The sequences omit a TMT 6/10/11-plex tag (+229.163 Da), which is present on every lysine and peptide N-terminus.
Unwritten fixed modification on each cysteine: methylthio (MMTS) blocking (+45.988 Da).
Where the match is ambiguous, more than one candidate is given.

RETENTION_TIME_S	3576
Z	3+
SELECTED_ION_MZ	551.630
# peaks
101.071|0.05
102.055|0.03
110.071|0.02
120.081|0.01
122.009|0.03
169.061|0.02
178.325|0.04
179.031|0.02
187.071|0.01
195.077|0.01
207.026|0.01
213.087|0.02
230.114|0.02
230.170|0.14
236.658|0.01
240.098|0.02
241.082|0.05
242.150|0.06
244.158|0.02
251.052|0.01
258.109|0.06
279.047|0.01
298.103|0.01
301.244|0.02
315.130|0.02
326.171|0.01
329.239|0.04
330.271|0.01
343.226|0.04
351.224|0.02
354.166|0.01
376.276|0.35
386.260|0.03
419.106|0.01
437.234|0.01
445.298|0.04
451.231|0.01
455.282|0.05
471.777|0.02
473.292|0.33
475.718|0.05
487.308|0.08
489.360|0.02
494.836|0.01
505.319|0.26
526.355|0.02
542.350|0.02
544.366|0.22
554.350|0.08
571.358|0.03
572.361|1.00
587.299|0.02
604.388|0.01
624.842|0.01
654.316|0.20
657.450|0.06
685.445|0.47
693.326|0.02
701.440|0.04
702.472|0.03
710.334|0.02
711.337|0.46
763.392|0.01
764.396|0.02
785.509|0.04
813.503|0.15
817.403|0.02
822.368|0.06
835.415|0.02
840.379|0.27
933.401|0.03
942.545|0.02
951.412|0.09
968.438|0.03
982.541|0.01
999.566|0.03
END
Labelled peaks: 572.361 = b4, 685.445 = b5, 711.337 = y4, 376.276 = y1, 473.292 = b3, 840.379 = y5, 505.319 = y2, 544.366 = a4, 654.316 = y3, 813.503 = b6, 230.170 = tag ion, 951.412 = y6-17, 554.350 = b4-18, 487.308 = y2-18, 822.368 = y5-18, 242.150 = internal LQ, 258.109 = internal QE, 657.450 = a5, 475.718 = y6-18^2, 101.071 = imm. Q, 455.282 = b3-18, 329.239 = b1, 445.298 = a3, 785.509 = a6, 386.260 = b2, 968.438 = y6, 102.055 = imm. E, 999.566 = b8, 240.098 = internal QE-18, 179.031 = internal GC-28, 942.545 = b7, 244.158 = y2-18^2, 693.326 = y4-18, 301.244 = a1, 230.114 = internal QE-28, 169.061 = internal EG-18, 315.130 = internal QEG, 187.071 = internal EG, 279.047 = internal CE, 251.052 = internal CE-28, 982.541 = b8-17, 207.026 = internal GC
Candidate peptides:
- VGSVLQEGCEK (prob. 99%)
Mods: only the fixed ones; Theoretical neutral mass: 1651.8679 Da; Explained intensity: 88%; Backbone bonds with an ion: 10 of 10; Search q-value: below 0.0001; Precursor neutral mass: 1651.868 Da; Order not shown by the fragments: none

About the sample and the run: Species of origin: Mus musculus. Sample conditions: strain: C57BL/6J; material: quadriceps muscle; extract: TiO2 phosphopeptide enrichment (acetyl-lysine flow-through); sex: male; mixed groups: young, aged, aged + Corylin, pooled reference. Peptides were produced with trypsin as the protease. Acquisition instrument: Orbitrap Fusion Lumos.